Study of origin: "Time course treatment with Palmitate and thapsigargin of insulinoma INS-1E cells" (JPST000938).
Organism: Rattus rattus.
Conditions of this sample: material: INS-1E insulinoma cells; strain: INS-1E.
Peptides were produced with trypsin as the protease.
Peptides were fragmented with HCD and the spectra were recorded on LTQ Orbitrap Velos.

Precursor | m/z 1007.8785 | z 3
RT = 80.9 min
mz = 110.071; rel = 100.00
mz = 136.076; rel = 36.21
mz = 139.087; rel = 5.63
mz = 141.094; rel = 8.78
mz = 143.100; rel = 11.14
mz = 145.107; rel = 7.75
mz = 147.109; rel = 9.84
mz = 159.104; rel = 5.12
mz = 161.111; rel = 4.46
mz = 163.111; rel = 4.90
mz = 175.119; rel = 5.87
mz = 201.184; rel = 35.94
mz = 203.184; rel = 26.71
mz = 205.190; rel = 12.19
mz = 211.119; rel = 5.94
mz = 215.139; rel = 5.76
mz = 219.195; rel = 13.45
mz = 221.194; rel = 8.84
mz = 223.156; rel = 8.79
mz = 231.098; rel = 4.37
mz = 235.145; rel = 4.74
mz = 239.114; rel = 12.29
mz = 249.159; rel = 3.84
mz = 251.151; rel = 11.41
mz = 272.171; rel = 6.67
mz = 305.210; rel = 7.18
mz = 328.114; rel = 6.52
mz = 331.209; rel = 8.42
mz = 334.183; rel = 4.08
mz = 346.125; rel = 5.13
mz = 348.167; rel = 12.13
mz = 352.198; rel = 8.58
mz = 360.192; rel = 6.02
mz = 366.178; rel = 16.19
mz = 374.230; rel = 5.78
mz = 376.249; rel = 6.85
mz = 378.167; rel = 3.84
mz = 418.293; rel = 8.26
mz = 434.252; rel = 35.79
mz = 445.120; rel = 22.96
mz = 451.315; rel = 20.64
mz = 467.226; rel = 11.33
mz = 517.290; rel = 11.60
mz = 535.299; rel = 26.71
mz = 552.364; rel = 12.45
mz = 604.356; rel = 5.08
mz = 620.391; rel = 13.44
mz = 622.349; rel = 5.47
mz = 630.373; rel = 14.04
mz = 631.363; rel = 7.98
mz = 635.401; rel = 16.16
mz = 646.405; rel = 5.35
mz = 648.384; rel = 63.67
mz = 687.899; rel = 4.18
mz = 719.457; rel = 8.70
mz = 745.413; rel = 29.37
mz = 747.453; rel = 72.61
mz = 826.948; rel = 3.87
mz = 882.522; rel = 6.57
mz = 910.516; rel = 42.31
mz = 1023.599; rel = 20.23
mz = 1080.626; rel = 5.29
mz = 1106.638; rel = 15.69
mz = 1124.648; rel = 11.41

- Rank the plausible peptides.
  [iTRAQ8plex]-ETLVYLTHLDYVDTEIIM[Oxidation]TK[iTRAQ8plex] [99%]

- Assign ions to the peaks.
  110.071 = immonium H; 136.076 = immonium Y; 211.119 = internal TH-CO; 215.139 = internal TL; 223.156 = internal HL-CO; 231.098 = internal TE; 239.114 = internal TH; 251.151 = internal HL; 305.210 = tag ion; 328.114 = internal DTE-H2O; 334.183 = internal LTH-H2O; 346.125 = internal DTE; 352.198 = internal LTH; 366.178 = internal HLD; 378.167 = internal DYV; 434.252 = b(1); 451.315 = y(1); 467.226 = internal THLD; 517.290 = b(2)-H2O; 535.299 = b(2); 552.364 = y(2); 620.391 = a(3); 622.349 = b(8)-H2O++; 630.373 = b(3)-H2O; 631.363 = b(8)++; 635.401 = y(3)-CH4SO; 648.384 = b(3); 687.899 = b(9)++; 719.457 = a(4); 745.413 = b(10)++; 747.453 = b(4); 826.948 = b(11)++; 882.522 = a(5); 910.516 = b(5); 1023.599 = b(6); 1106.638 = b(7)-H2O; 1124.648 = b(7)

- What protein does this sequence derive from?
  Exportin-1 (Xpo1, Q80U96, Rattus norvegicus), residues 459 to 478; number of other genes with the same peptide: 1.

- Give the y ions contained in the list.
  y1 and y2.

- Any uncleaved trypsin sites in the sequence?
  No.